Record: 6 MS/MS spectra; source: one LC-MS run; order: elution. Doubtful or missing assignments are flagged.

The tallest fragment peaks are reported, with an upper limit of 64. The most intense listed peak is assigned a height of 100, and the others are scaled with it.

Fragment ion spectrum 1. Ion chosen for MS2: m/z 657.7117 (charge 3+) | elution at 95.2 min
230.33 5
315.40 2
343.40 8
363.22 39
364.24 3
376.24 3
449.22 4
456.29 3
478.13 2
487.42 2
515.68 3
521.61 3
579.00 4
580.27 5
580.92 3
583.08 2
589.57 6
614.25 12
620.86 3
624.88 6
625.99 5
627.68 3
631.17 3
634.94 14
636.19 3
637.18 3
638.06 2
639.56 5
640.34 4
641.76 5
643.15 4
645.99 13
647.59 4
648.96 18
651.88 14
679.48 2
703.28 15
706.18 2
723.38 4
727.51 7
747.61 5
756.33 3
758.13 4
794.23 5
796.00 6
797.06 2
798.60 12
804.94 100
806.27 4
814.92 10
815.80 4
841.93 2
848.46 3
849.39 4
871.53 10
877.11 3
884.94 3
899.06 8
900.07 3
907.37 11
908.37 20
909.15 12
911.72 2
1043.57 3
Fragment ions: 343.40 = b1 | 363.22 = y3 | 364.24 = y3 M+1 | 456.29 = b2 | 487.42 = y8^2+ | 634.94 = b10^2+ | 651.88 = prec-H2O^3+ | 679.48 = y12^2+ | 703.28 = y6 | 727.51 = b5 | 747.61 = b12^2+ | 798.60 = b6 | 804.94 = b13^2+ | 814.92 = y15^2+ | 848.46 = b14^2+ | 899.06 = b15^2+ | 911.72 = b7
Assignment: [TMT6plex]-LLSAIALSNRPQDSTR (prob. 0.99)

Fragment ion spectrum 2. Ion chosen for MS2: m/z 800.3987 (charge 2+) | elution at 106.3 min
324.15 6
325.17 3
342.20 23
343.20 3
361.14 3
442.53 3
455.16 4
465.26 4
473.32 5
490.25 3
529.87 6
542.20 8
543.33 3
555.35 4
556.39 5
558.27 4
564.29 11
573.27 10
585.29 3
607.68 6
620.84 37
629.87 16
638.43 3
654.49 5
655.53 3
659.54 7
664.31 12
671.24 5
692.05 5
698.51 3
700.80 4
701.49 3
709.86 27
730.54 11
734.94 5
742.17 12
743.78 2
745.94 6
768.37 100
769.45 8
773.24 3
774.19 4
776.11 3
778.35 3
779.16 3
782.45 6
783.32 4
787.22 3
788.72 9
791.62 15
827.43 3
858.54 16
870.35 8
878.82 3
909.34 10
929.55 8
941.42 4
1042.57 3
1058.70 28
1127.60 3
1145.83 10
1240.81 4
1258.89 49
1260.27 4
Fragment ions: 324.15 = y2-H2O | 342.20 = y2 | 455.16 = y3 | 542.20 = y4 | 543.33 = y4 M+1 | 659.54 = b5 | 671.24 = y5 | 730.54 = b6 | 742.17 = y6 | 791.62 = prec-H2O^2+ | 858.54 = b7 | 870.35 = y7 | 929.55 = b8 | 941.42 = y8 | 1042.57 = y9 | 1058.70 = b9 | 1127.60 = b10-H2O | 1145.83 = b10 | 1240.81 = b11-H2O | 1258.89 = b11
Assignment: [TMT6plex]-GLSATAQAESLC[Carbamidomethyl]Y (prob. 0.99)

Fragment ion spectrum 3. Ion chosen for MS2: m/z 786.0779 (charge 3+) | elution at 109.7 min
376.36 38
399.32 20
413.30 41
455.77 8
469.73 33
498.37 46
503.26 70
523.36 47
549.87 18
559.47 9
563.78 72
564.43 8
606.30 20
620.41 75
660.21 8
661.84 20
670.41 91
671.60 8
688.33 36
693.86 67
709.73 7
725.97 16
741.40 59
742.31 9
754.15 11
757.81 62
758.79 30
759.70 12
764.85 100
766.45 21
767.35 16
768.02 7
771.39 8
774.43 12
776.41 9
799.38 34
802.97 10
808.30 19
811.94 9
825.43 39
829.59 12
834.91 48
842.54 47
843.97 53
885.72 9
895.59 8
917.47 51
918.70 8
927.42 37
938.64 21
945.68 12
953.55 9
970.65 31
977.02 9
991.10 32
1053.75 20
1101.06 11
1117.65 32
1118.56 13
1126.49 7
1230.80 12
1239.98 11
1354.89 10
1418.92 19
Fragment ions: 376.36 = y1 | 413.30 = b6^2+ | 469.73 = b7^2+ | 498.37 = b8^2+ | 503.26 = b3 | 523.36 = y2 | 559.47 = y7^2+ | 563.78 = b9^2+ | 620.41 = b10^2+ | 670.41 = y3 | 671.60 = y3 M+1 | 688.33 = b5 | 693.86 = b11^2+ | 709.73 = y10^2+ | 741.40 = y4 | 742.31 = y4 M+1 | 757.81 = b12^2+ | 766.45 = y11^2+ | 799.38 = b13-H2O^2+ | 825.43 = b6 | 834.91 = y12^2+ or b14-H2O^2+ | 842.54 = y5 | 843.97 = b14^2+ | 917.47 = b15^2+ | 927.42 = y14^2+ | 938.64 = b7 | 953.55 = y6-NH3 | 970.65 = y6 | 991.10 = b16^2+ | 1117.65 = y7 | 1118.56 = y7 M+1 | 1126.49 = b9 | 1230.80 = y8
Assignment: [TMT6plex]-TGN[Deamidated]GQHIGMIM[Oxidation]QTAFFK[TMT6plex] (prob. 0.98)

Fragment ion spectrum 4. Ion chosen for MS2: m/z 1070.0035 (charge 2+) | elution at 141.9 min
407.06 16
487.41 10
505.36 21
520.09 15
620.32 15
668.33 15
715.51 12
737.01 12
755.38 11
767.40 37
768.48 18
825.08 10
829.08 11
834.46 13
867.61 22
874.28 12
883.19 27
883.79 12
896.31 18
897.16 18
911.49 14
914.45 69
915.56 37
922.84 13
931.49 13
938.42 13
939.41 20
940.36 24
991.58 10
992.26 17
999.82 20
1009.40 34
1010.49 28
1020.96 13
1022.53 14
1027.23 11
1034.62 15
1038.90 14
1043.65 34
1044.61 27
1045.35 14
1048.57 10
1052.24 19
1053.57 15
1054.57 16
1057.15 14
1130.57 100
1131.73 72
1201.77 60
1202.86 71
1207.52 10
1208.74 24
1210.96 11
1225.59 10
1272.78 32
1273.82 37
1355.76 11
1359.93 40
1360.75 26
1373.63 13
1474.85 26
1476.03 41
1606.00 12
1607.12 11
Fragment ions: 487.41 = y2-H2O | 505.36 = y2 | 620.32 = y3 | 767.40 = y4 | 768.48 = y4 M+1 | 867.61 = b7 | 883.79 = y13^2+ | 914.45 = y5 | 915.56 = y5 M+1 | 938.42 = b8 | 940.36 = y14^2+ | 991.58 = b9-H2O | 1009.40 = b9 | 1010.49 = b9 M+1 | 1043.65 = y6 | 1044.61 = y6 M+1 | 1130.57 = y7 | 1131.73 = y7 M+1 | 1201.77 = y8 | 1207.52 = b11-H2O | 1225.59 = b11 | 1272.78 = y9 | 1359.93 = y10 | 1360.75 = y10 M+1 | 1474.85 = y11 | 1606.00 = y12 | 1607.12 = y12 M+1
Assignment: IFIC[Carbamidomethyl]MDSAASEFFDEK[TMT6plex] (prob. 0.99)

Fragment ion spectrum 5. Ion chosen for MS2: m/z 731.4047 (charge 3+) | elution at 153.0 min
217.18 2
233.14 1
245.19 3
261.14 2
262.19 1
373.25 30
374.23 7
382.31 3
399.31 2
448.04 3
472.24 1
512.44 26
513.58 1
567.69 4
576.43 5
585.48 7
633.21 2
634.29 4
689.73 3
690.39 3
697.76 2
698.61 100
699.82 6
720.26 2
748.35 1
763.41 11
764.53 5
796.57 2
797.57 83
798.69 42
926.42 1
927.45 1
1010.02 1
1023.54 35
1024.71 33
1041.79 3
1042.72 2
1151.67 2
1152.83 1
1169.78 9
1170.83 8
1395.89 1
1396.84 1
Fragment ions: 373.25 = y6-H2O^2+ | 382.31 = y6^2+ | 448.04 = b6^2+ | 512.44 = y8^2+ | 585.48 = b3 | 634.29 = b9^2+ | 698.61 = y11^2+ or b4 | 763.41 = y6 | 764.53 = y6 M+1 | 797.57 = b5 | 798.69 = b5 M+1 | 1023.54 = y8 | 1041.79 = b7 | 1042.72 = b7 M+1 | 1169.78 = b8 | 1170.83 = b8 M+1
Assignment: [TMT6plex]-LQ[Deamidated]LLVPFQPYPQEAYR (prob. 0.95)

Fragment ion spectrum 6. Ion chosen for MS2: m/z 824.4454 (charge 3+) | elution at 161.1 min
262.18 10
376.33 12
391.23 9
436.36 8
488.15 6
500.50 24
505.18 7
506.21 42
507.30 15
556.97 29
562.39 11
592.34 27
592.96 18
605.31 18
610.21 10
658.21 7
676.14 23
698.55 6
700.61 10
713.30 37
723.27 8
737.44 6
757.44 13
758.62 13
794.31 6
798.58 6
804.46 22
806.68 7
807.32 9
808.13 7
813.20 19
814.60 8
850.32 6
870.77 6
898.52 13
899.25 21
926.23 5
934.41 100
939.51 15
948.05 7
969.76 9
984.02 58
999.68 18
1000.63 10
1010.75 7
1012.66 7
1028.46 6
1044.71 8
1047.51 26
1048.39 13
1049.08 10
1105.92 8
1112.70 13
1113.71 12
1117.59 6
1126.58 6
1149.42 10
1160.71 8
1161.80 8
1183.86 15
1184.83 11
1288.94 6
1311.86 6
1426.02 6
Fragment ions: 262.18 = y2 | 391.23 = y3 | 488.15 = y4-H2O | 500.50 = b7^2+ | 506.21 = y4 | 507.30 = y4 M+1 | 592.34 = b9^2+ | 605.31 = y5 | 713.30 = b11^2+ | 757.44 = b5 | 804.46 = y7 | 870.77 = b6 | 898.52 = b14^2+ or y16-H2O^2+ | 934.41 = b15^2+ | 984.02 = b16^2+ | 999.68 = b7 | 1000.63 = b7 M+1 | 1012.66 = y18-H2O^2+ | 1047.51 = y9 | 1048.39 = y9 M+1 | 1112.70 = b8 | 1149.42 = b19^2+ | 1160.71 = y10 | 1183.86 = b9 | 1184.83 = b9 M+1 | 1311.86 = b10
Assignment: [TMT6plex]-SLVEVLELAQLNQ[Deamidated]QAVDESR (prob. 0.55); alternatively [TMT6plex]-SLVEVLELAQLN[Deamidated]QQAVDESR (prob. 0.35)

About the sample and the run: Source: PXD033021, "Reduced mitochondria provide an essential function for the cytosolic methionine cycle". The sample under study is from Paratrimastix pyriformis. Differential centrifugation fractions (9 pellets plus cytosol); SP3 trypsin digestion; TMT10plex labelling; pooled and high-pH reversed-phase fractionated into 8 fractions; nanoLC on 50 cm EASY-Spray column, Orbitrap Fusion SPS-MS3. The digesting enzyme was trypsin. Mass spectrometer Orbitrap Fusion, fragmentation CID. Fragment m/z values are accurate only to about 0.5.